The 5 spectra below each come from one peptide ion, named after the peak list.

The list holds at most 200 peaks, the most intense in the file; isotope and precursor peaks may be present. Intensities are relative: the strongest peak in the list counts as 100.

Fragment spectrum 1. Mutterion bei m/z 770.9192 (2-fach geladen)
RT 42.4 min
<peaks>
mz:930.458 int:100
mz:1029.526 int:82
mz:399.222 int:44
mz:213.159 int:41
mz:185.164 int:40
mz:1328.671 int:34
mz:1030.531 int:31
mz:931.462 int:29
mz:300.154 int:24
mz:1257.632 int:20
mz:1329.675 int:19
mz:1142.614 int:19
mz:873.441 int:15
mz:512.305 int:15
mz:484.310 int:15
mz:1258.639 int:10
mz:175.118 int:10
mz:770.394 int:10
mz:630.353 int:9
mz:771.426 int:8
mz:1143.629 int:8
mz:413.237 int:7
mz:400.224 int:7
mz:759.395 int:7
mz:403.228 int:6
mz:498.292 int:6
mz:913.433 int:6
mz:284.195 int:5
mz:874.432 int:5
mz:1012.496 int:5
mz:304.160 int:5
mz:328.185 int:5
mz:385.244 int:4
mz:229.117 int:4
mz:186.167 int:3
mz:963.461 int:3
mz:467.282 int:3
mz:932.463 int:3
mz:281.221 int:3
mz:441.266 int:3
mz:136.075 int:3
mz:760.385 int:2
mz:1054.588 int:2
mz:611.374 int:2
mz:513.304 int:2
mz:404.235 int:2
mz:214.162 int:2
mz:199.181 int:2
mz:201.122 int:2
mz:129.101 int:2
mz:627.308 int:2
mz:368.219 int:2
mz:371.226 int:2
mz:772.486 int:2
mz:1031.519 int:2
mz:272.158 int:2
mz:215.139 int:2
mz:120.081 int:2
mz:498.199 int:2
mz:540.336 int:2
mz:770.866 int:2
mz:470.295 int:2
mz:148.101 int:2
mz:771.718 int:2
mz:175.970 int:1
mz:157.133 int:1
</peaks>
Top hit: VLADIVGNENIVER
Probability correct: 99%
Annotated peaks: y1 at 175.118 | a2 at 185.164 | a2 isotope at 186.167 | int(DI-CO) at 201.122 | b2 at 213.159 | b2 isotope at 214.162 | int(DI) at 229.117 | b3 at 284.195 | int(LAD) at 300.154 | y2 at 304.160 | int(DIV) at 328.185 | a4 at 371.226 | b4 at 399.222 | b4 isotope at 400.224 | y3 at 403.228 | int(LADI) at 413.237 | a5 at 484.310 | b5 at 512.305 | b5 isotope at 513.304 | b6 at 611.374 | y5 at 630.353 | y6 at 759.395 | y7 at 873.441 | y8-NH3 at 913.433 | y8 at 930.458 | y8 isotope at 931.462 | y8 2nd isotope at 932.463 | y9-NH3 at 1012.496 | y9 at 1029.526 | y9 isotope at 1030.531 | y10 at 1142.614 | y11 at 1257.632 | y11 isotope at 1258.639 | y12 at 1328.671 | y12 isotope at 1329.675

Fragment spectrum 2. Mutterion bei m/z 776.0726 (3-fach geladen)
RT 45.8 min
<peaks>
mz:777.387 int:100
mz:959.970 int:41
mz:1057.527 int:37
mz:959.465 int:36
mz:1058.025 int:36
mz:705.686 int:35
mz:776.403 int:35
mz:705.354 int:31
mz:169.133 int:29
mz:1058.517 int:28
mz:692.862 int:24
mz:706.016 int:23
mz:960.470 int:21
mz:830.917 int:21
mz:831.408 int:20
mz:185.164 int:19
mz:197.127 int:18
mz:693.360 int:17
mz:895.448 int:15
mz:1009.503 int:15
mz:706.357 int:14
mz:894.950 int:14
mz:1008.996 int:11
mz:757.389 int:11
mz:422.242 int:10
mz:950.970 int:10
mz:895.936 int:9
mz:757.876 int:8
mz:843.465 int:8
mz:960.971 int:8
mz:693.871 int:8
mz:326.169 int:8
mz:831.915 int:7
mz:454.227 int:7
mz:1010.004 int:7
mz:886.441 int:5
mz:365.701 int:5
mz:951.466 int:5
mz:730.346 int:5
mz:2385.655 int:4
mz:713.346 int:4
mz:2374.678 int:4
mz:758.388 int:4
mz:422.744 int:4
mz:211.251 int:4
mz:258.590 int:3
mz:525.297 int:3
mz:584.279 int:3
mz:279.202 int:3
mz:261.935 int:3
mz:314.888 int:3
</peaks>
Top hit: VIPVEQFEPVTEDIPTSNRR
Probability correct: 90%
Annotated peaks: int(PV-CO) at 169.133 | a2 at 185.164 | int(PV) at 197.127 | int(PVE) at 326.169 | y6^2+ at 365.701 | y7^2+ at 422.242 | y7^2+ isotope at 422.744 | int(PVEQ) at 454.227 | y12^2+ at 692.862 | y12^2+ isotope at 693.360 | y18^3+ at 705.354 | y18^3+ isotope at 705.686 | y18^3+ 2nd isotope at 706.016 | y18^3+ 3rd isotope at 706.357 | y13^2+ at 757.389 | y14^2+ at 830.917 | y15-NH3^2+ at 886.441 | y15^2+ at 894.950 | y15^2+ isotope at 895.448 | y16^2+ at 959.465 | y16^2+ isotope at 959.970 | y16^2+ 2nd isotope at 960.470 | y16^2+ 3rd isotope at 960.971 | y17^2+ at 1008.996 | y17^2+ isotope at 1009.503 | y17^2+ 2nd isotope at 1010.004 | y18^2+ at 1057.527 | y18^2+ isotope at 1058.025

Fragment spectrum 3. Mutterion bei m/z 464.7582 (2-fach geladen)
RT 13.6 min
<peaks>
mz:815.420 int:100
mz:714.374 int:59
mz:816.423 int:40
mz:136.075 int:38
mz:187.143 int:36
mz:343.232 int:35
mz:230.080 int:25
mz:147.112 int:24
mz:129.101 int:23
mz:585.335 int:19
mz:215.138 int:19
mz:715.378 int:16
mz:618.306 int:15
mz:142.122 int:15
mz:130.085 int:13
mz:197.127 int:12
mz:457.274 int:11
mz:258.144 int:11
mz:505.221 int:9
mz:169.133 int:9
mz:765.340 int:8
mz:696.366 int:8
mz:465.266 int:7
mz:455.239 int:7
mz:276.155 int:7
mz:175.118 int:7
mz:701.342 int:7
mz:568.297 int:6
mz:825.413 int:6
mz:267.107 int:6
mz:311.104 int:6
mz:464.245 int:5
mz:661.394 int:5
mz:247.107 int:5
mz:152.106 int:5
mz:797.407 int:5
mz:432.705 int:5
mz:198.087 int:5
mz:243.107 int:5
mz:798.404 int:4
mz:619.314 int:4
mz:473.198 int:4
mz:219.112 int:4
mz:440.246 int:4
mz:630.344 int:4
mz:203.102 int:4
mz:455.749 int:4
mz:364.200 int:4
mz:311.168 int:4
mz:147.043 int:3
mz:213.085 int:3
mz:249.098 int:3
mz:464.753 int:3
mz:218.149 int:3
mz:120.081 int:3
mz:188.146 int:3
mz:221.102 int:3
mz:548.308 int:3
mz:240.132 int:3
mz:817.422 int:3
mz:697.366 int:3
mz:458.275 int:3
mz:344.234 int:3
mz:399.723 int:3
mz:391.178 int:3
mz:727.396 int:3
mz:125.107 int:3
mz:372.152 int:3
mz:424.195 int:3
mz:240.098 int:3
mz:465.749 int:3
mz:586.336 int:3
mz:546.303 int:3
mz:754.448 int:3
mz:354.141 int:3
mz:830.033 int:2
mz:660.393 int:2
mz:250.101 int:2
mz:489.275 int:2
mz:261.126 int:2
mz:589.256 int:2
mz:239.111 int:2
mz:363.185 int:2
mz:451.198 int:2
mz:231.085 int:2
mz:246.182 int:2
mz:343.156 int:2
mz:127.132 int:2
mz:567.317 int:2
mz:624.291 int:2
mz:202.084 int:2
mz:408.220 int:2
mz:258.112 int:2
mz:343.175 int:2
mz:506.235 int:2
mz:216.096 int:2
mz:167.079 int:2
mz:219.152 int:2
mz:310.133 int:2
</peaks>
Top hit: ITEQNPVK
Probability correct: 99%
Annotated peaks: y1-H2O at 129.101 | y1-NH3 at 130.085 | y1 at 147.112 | a2 at 187.143 | a2 isotope at 188.146 | b2-H2O at 197.127 | b2 at 215.138 | int(QN) at 243.107 | y2 at 246.182 | int(NPV) at 311.168 | y3 at 343.232 | y3 isotope at 344.234 | int(EQN-H2O) at 354.141 | int(EQN) at 372.152 | y4-NH3 at 440.246 | precursor-H2O^2+ at 455.749 | y4 at 457.274 | y4 isotope at 458.275 | precursor^2+ at 464.753 | int(TEQN) at 473.198 | y5 at 585.335 | y5 isotope at 586.336 | y6-H2O at 696.366 | y6-H2O isotope at 697.366 | y6 at 714.374 | y6 isotope at 715.378 | y7-H2O at 797.407 | y7-H2O isotope at 798.404 | y7 at 815.420 | y7 isotope at 816.423 | y7 2nd isotope at 817.422

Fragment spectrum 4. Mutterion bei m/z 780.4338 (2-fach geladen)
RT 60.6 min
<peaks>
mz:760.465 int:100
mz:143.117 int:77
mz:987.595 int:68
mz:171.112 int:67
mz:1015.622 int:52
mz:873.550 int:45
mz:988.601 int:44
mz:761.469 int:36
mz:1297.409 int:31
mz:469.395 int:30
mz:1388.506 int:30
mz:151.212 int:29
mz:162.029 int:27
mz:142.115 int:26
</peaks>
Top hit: AVESWNLPLYVIR
Probability correct: 90%
Annotated peaks: a2 at 143.117 | b2 at 171.112 | y6 at 760.465 | y6 isotope at 761.469 | y7 at 873.550 | y8 at 987.595 | y8 isotope at 988.601

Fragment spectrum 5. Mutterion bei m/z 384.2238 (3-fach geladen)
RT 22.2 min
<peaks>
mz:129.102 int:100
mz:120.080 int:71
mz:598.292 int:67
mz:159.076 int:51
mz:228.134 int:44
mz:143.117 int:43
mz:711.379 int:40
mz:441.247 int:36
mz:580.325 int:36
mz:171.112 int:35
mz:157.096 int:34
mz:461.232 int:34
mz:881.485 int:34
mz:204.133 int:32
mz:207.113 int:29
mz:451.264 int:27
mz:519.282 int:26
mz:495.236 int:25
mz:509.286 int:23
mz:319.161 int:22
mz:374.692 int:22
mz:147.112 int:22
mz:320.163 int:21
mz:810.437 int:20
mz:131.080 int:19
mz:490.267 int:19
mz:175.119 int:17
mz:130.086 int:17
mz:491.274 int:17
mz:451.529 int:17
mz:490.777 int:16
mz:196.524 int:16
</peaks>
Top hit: LGVAVIHGEQK
Probability correct: 99%
Annotated peaks: y1-H2O at 129.102 | y1-NH3 at 130.086 | a2 at 143.117 | y1 at 147.112 | b2 at 171.112 | int(GVA) at 228.134 | y8^2+ at 441.247 | y4 at 461.232 | y9^2+ at 490.777 | y10^2+ at 519.282 | y5 at 598.292 | y6 at 711.379 | y7 at 810.437 | y8 at 881.485

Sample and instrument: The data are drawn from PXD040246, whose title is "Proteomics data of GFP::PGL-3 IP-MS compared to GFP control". Biological source: Caenorhabditis elegans. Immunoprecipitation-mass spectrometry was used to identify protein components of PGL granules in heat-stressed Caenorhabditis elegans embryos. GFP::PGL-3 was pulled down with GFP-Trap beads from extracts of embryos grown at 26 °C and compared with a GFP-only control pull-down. Conditions of this sample: material: embryos; treatment: heat stress (26 °C); extract: GFP-Trap immunoprecipitation. Cleaved with trypsin. Note that the data were acquired on Orbitrap Exploris 480 with HCD fragmentation.